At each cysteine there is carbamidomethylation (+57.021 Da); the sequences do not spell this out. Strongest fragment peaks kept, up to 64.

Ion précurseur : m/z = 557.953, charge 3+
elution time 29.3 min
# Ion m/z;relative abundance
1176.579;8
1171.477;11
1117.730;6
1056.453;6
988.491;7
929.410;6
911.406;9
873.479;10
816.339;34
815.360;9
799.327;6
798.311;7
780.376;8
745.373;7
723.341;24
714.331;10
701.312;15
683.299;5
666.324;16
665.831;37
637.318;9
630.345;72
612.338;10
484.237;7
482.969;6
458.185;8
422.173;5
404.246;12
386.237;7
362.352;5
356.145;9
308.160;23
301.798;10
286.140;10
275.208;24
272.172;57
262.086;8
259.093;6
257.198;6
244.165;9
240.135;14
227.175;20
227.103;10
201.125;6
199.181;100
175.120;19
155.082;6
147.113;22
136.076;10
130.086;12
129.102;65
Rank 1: LLDGPSTDKDPEEKK
Assignment confidence: 99%
PTMs: none
Calculated mass: 1670.8363 Da
Matched intensity: 60%
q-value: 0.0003
Protein: Transcription elongation factor A protein 1 (Tcea1, P10711)
Position in protein: 76-90
Taxon: Mus musculus
Precursor neutral mass: 1670.837 Da
Order not shown by the fragments: S6-T7, D8-K9, P11-E12
Assignments: 147.113 = y(1); 275.208 = y(2); 404.246 = y(3); 630.345 = y(5); 745.373 = y(6); 988.491 = y(8); 1176.579 = y(10); 637.318 = y(11)^2; 665.831 = y(12)^2; 723.341 = y(13)^2; 227.175 = b(2); 129.102 = y(1)-H2O; 130.086 = y(1)-NH3; 257.198 = y(2)-H2O; 386.237 = y(3)-H2O; 612.338 = y(5)-H2O; 714.331 = y(13)-H2O^2; 199.181 = a(2); 155.082 = internal GP; 227.103 = internal PE; 259.093 = internal EE; 286.140 = internal LDG; 356.145 = internal PEE; 484.237 = internal PEEK

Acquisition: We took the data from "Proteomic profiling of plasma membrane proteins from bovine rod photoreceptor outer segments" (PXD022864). The study covers Bos taurus and Mus musculus. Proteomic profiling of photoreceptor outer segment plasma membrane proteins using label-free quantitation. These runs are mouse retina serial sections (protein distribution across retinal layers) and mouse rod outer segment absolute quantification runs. The sample: material: retina serial section; section number: 5. Protease for the digest: trypsin. Tandem mass spectra were obtained on Q Exactive HF by means of HCD fragmentation.